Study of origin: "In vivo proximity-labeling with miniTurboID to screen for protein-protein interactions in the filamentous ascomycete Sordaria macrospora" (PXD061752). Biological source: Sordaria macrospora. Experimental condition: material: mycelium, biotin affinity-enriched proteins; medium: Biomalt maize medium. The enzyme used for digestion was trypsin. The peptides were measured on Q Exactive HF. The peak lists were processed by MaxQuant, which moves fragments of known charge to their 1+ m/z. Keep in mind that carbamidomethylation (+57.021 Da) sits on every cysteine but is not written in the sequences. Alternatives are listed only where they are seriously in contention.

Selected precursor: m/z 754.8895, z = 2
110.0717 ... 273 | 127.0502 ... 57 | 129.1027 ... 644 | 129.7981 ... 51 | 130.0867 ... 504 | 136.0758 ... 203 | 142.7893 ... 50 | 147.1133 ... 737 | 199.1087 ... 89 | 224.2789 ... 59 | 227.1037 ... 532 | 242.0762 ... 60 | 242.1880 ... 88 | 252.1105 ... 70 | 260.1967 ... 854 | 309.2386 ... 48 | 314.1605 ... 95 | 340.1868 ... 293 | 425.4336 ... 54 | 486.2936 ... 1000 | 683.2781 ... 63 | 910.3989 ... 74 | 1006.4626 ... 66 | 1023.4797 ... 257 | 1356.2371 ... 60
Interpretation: GDSATNHNLLPEIK
Confidence: 90%
Also possible: none in contention
Monoisotopic mass: 1507.7631 Da | Precursor error: +0.9 ppm | Explained intensity: 89% | Cleavages seen: 5 of 13 | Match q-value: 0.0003 | Protein match: calcium/calmodulin-dependent protein kinase (SMACR_04619, A0A8S9A796) | Location: 280-293 | Neutral mass: 1507.764 Da | Order taken from the database: G1-H7, N8-L9, P11-E12
Labelled peaks: [(486.29, "y4"), (260.20, "y2"), (147.11, "y1"), (129.10, "y1-H2O"), (227.10, "internal PE"), (130.09, "y1-NH3"), (340.19, "internal LPE"), (110.07, "H immonium"), (1023.48, "b10"), (199.11, "internal PE-CO"), (242.19, "y2-H2O"), (910.40, "b9"), (252.11, "internal NH"), (1006.46, "b10-NH3"), (683.28, "b7"), (242.08, "b3-H2O")]